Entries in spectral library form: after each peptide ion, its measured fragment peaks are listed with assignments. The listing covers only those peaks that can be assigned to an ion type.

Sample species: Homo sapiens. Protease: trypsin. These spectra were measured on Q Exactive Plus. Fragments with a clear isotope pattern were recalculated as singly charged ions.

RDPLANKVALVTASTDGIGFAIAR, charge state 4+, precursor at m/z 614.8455
120.0806	12	imm(F)
272.1349	6	b2
359.2379	3	y3
430.2771	15	y4
539.8190	4	b10++
577.3417	14	y5
589.3482	11	b11++
631.3711	6	b12-NH3++
634.3654	100	y6
667.3500	3	b6
675.3945	3	b13++
747.4421	3	y7
760.4194	3	b15-H2O++
804.4674	10	y8
919.4918	6	y9
1709.9105	17	b17
ID confidence: 99%

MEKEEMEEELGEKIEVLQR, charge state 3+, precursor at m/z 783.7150
101.0715	2	imm(Q)
233.0950	2	a2
261.0904	2	b2
470.2611	2	internal-EVLQ
518.2261	2	b4
644.3748	2	y5
757.4587	3	y6
885.5519	2	y7
1071.6196	3	y9
1184.7017	2	y10
1571.8113	2	y13
1702.8677	4	y14
1831.9070	7	y15
1942.9451	2	y16-H2O
1960.9526	15	y16
2089.0459	27	y17
2200.0662	2	y18-H2O
2218.0923	6	y18
2349.1382	100	precursor
ID confidence: 99%

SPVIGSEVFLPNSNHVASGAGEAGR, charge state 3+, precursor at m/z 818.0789
157.0969	6	a2
169.1339	2	internal-PV-CO
185.0920	13	b2
197.1288	3	internal-PV
284.1602	48	b3
303.1771	3	y3
369.2497	7	a4
373.1723	2	internal-GSEV
397.2449	16	b4
454.2666	8	b5
652.3295	4	b7-H2O
670.3375	5	b7
768.8784	15	y16++
775.3705	14	y9
1011.4934	3	y11
1019.9823	4	y21-NH3++
1076.0293	2	y22-H2O++
1406.6469	8	y15-NH3
1423.6674	94	y15
1683.8209	36	y17
1782.8890	21	y18
1911.9308	12	y19
1998.9639	21	y20
2055.9822	100	y21
2169.0662	49	y22
2268.1267	10	y23
2365.1978	11	y24
2452.2239	55	precursor
ID confidence: 99%

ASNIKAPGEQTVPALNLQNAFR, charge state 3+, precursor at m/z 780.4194
120.0810	1	imm(F)
169.0965	2	internal-AP
175.1191	2	y1
273.1191	3	b3
358.2076	1	a4
386.2030	3	b4
498.7573	3	b10++
585.3350	5	b6
621.8469	1	y11++
635.3229	2	y5
748.4161	1	y6
862.4492	5	y7
868.4451	4	b9
975.5311	2	y8
1079.5470	30	b11-H2O
1097.5592	12	b11
1143.6265	100	y10
1178.6089	2	b12-H2O
1196.6195	7	b12
ID confidence: 99%